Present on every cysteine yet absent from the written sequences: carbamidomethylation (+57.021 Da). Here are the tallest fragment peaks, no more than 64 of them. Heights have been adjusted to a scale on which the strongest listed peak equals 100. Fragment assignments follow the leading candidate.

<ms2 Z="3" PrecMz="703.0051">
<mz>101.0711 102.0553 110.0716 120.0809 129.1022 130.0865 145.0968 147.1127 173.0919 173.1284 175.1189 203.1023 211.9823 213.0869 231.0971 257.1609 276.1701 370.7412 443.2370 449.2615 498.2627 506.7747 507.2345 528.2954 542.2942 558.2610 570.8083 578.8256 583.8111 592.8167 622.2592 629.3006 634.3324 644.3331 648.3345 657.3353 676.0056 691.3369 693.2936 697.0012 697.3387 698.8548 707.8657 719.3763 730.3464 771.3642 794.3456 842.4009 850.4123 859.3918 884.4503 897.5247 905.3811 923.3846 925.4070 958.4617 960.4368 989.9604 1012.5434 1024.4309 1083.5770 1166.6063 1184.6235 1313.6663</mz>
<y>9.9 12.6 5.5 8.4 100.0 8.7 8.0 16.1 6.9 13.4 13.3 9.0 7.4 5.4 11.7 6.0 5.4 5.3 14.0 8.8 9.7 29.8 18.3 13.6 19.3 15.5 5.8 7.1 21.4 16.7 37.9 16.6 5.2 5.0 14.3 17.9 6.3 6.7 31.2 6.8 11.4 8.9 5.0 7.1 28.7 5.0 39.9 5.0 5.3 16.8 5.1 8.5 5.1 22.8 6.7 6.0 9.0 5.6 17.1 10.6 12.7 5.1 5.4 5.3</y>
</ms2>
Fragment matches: {"175.1189": "y1+ +R", "507.2345": "y4+ +AM[+15.9949]N", "622.2592": "y5+ +D", "693.2936": "y6+ +A", "794.3456": "y7+ +T", "923.3846": "y8+ +E", "1024.4309": "y9+ +T", "989.9604": "y17++", "897.5247": "b7+", "449.2615": "b7++", "1012.5434": "b8+ +D", "506.7747": "b8++", "1083.5770": "b9+ +A", "542.2942": "b9++", "1184.6235": "b10+ +T", "592.8167": "b10++", "1313.6663": "b11+ +E", "657.3353": "b11++", "707.8657": "b12++ +T", "443.2370": "y4-CH4SO+", "558.2610": "y5-CH4SO+", "629.3006": "y6-CH4SO+", "730.3464": "y7-CH4SO+", "859.3918": "y8-CH4SO+", "905.3811": "y8-H2O+", "960.4368": "y9-CH4SO+", "498.2627": "b8-NH3++", "1166.6063": "b10-H2O+", "583.8111": "b10-H2O++", "648.3345": "b11-H2O++", "698.8548": "b12-H2O++", "697.0012": "p-H2O+++", "697.3387": "p-NH3+++", "145.0968": "int AT-CO", "173.0919": "int AT", "203.1023": "int TE-CO", "213.0869": "int TE-H2O", "231.0971": "int TE", "101.0711": "Q immonium", "102.0553": "E immonium"}
Rank 1: KLQRELEDATETADAM[+15.9949]NR
Confidence: near certain
Not ruled out: n/a
Formula: C84H143N27O34S | Mass error: -3.6 ppm | Backbone bonds with an ion: 10 of 17 | Protein match: Myosin-9 (Myh9, Q8VDD5) | Location: 1895-1912 | Taxon: Mus musculus | Neutral mass: 2105.993 Da

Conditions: Sample species: Mus musculus. Proteins were cut into peptides with trypsin. Spectrometer: Q Exactive.